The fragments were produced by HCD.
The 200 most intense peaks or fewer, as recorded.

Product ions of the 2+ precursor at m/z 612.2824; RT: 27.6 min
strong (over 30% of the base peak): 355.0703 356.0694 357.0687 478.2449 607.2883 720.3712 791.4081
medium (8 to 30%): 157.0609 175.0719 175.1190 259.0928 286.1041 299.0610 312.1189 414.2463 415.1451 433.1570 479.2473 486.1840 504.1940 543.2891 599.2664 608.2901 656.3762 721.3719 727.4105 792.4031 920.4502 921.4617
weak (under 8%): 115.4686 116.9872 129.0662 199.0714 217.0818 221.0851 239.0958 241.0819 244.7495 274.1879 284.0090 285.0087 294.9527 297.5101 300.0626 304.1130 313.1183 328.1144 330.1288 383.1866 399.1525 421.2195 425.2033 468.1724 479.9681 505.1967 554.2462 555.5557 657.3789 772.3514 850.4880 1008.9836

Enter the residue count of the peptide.
The peptide has 11 residues.

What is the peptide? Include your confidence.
{"SSEEALEGM[Oxidation]VR": "99%"}

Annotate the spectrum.
175.12 y1, 274.19 y2, 421.22 y3, 478.24 y4, 607.29 y5, 720.37 y6, 791.41 y7, 920.45 y8, 175.07 b2, 304.11 b3, 433.16 b4, 504.19 b5, 414.25 y4-CH4SO, 543.29 y5-CH4SO, 656.38 y6-CH4SO, 727.41 y7-CH4SO, 157.06 b2-H2O, 286.10 b3-H2O, 415.15 b4-H2O, 486.18 b5-H2O, 599.27 b6-H2O, 199.07 int. SE-H2O, 217.08 int. SE, 241.08 int. EE-H2O, 259.09 int. EE, 312.12 int. EEA-H2O, 330.13 int. EEA, 479.25 y4 M+1, 505.20 b5 M+1, 608.29 y5 M+1, 657.38 y6-CH4SO M+1, 721.37 y6 M+1, 921.46 y8 M+1

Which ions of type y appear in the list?
y1, y2, y3, y4, y5, y6, y7 and y8.

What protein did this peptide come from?
Connector enhancer of kinase suppressor of ras 1 (CNKSR1, Q969H4), residues 572 to 582.